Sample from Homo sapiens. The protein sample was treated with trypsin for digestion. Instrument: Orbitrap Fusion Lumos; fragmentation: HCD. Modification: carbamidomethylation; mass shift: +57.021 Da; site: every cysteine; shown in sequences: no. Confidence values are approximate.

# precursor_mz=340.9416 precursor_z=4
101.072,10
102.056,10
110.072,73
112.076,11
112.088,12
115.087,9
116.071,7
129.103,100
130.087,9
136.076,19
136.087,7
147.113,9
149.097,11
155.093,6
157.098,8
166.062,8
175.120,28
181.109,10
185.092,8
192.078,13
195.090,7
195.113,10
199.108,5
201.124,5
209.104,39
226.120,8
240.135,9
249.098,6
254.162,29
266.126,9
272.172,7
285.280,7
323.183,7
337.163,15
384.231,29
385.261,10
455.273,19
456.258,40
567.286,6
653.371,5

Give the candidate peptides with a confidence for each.
* AHQEKPERPLR [99%]

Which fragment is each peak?
imm Q = 101.07, imm E = 102.06, imm H = 110.07, imm R-NH3 = 112.09, y1 = 175.12, a2 = 181.11, b2 = 209.10, y10++++ = 323.18, b3 = 337.16, y6++ = 384.23, y3 = 385.26, y5-NH3 = 653.37